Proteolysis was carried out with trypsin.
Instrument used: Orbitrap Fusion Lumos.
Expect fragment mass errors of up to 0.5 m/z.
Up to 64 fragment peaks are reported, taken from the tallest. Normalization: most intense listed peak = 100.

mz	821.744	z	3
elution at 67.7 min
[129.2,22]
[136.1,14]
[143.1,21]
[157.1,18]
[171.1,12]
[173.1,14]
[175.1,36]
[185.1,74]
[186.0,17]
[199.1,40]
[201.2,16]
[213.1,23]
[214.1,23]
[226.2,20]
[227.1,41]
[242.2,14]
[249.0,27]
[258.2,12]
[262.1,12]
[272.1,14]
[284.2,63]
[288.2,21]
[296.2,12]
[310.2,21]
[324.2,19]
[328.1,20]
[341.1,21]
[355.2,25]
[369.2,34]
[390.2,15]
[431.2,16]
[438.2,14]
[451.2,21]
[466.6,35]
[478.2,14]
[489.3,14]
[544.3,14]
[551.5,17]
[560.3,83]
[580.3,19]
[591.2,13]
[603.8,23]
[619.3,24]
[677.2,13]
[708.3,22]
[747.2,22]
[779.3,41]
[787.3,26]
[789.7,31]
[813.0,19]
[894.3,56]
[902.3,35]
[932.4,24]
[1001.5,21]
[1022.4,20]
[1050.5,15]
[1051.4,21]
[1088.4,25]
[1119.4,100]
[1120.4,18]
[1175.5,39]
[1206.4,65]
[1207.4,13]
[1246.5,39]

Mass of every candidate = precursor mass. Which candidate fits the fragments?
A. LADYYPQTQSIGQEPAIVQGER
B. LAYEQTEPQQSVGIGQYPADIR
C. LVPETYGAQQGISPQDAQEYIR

Result: C, LVPETYGAQQGISPQDAQEYIR. b and y ions with a match: 5 for A, 5 for B and 17 for C.

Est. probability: 99%
Annotation: 175.1 y1; 288.2 y2; 451.2 y3; 226.2 y3^2; 580.3 y4; 708.3 y5; 779.3 y6; 390.2 y6^2; 894.3 y7; 1022.4 y8; 1119.4 y9; 560.3 y9^2; 1206.4 y10; 603.8 y10^2; 1175.5 y21^2; 213.1 b2; 310.2 b3; 1088.4 b20^2; 157.1 y1-H2O; 185.1 a2; 136.1 immonium Y; 1120.4 y9 isotope; 1207.4 y10 isotope